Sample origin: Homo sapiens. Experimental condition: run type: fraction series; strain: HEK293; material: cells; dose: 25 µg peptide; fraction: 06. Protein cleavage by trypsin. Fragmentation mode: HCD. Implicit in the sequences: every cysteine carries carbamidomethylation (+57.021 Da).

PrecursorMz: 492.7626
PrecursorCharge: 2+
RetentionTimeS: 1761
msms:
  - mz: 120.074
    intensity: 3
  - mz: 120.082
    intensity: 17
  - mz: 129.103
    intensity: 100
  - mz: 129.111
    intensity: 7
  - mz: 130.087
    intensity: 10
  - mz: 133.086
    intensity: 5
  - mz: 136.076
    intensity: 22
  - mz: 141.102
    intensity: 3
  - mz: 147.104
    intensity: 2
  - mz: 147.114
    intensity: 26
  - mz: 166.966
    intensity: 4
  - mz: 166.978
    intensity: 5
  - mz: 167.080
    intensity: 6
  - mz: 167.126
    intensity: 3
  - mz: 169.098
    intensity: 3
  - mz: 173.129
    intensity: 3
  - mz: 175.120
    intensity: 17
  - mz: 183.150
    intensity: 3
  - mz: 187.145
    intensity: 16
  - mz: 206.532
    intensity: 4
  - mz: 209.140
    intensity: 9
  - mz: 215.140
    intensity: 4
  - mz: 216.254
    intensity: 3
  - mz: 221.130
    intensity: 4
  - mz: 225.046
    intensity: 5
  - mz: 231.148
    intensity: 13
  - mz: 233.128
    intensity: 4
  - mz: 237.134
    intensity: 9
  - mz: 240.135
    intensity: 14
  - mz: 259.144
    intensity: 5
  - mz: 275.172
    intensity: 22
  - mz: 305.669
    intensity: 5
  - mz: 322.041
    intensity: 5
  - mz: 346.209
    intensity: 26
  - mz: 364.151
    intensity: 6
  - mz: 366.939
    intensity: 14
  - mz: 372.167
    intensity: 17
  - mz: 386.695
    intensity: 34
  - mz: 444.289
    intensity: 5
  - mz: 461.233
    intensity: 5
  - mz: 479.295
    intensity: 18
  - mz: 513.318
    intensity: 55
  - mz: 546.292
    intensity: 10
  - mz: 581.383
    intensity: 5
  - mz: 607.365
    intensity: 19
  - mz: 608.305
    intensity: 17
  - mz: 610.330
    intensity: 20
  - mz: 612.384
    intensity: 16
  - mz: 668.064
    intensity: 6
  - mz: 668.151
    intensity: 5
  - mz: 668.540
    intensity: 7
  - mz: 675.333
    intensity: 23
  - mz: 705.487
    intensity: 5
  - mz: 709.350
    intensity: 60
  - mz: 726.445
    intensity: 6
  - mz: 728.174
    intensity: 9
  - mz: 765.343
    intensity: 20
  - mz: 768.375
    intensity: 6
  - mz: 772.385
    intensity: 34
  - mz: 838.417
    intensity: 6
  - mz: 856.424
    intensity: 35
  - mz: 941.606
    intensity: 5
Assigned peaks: imm(F) = 120.082 | y1-H2O = 129.103 | y1-NH3 = 130.087 | y1 = 147.114 | b2-NH3 = 259.144 | y3 = 275.172 | y4 = 346.209 | internal TFD = 364.151 | y5 = 461.233 | y6 = 608.305 | y7 = 709.350 | b8 = 838.417 | y8 = 856.424
Candidate peptides:
- KFTFDAGAK: 99%
Chemical formula: C46H69N11O13
Calculated mass: 983.5076 Da
Precursor error: +3.1 ppm
Bond coverage: 7 of 8
Protein match: Polyribonucleotide 5'-hydroxyl-kinase Clp1 (CLP1, Q92989)
Residues: 54-62
Protein's organism: Homo sapiens
Order taken from the database: G7-A8